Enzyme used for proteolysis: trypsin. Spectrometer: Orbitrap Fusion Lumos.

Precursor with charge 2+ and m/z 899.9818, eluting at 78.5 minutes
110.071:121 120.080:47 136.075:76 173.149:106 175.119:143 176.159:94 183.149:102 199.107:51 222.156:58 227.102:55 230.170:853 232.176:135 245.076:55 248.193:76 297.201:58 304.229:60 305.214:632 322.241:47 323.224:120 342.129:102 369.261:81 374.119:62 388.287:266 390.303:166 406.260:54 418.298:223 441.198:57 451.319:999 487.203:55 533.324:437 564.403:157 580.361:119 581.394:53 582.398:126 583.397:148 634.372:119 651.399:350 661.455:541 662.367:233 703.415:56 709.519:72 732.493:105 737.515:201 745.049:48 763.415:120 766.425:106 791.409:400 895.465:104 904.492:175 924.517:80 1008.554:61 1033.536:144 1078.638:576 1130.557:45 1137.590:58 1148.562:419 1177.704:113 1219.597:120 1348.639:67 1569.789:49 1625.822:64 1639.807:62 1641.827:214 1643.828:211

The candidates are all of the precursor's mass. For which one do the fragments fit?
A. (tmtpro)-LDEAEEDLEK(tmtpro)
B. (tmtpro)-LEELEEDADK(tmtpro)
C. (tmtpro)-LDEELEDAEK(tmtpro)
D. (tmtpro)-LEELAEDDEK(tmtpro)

(tmtpro)-LDEELEDAEK(tmtpro), option C. Matched b and y ions per candidate: 8 for A, 3 for B, 16 for C and 5 for D.

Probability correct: 0.99
Fragment annotation:
451.319,y1
305.214,intact tag
533.324,b2
1148.562,b7
791.409,b4
651.399,y3
662.367,b3
418.298,b1
904.492,b5
390.303,a1
1033.536,b6
1219.597,b8
763.415,a4
634.372,a3
580.361,y2
766.425,y4
895.465,y5
1348.639,b9
374.119,DEE internal
1008.554,y6
1137.590,y7
487.203,DEEL internal
1130.557,b7-18